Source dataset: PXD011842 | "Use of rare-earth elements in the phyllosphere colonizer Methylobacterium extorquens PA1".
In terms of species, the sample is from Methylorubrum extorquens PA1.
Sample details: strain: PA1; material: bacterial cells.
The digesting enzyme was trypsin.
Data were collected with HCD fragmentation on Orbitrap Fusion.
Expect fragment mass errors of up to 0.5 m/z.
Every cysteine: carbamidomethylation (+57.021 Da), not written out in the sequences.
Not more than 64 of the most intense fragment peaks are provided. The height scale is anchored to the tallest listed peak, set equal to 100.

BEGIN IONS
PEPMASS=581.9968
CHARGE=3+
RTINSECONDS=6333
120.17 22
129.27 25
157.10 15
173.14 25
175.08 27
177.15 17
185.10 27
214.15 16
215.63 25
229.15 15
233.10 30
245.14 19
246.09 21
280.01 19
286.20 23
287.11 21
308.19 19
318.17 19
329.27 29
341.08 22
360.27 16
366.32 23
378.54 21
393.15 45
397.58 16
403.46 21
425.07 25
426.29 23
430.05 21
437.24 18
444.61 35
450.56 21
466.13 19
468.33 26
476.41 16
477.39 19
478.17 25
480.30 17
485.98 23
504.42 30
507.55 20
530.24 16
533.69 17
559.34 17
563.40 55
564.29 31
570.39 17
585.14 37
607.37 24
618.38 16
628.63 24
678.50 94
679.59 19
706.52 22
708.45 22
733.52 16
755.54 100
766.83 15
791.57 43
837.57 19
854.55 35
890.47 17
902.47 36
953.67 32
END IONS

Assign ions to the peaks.
175.08 y1
246.09 y2
393.15 y3
563.40 y5
678.50 y6
791.57 y7
890.47 y8
585.14 b5
755.54 b7
378.54 b7^2
854.55 b8
953.67 b9
477.39 b9^2
120.17 Imm-F
679.59 y6 isotope

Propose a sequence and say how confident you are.
DRAELLGVVLDGLFAR
ID confidence: 0.99
Competing matches: nothing close

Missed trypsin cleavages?
Missed cleavage count: 1; located after R2.

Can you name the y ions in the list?
y1, y2, y3, y5, y6, y7 and y8.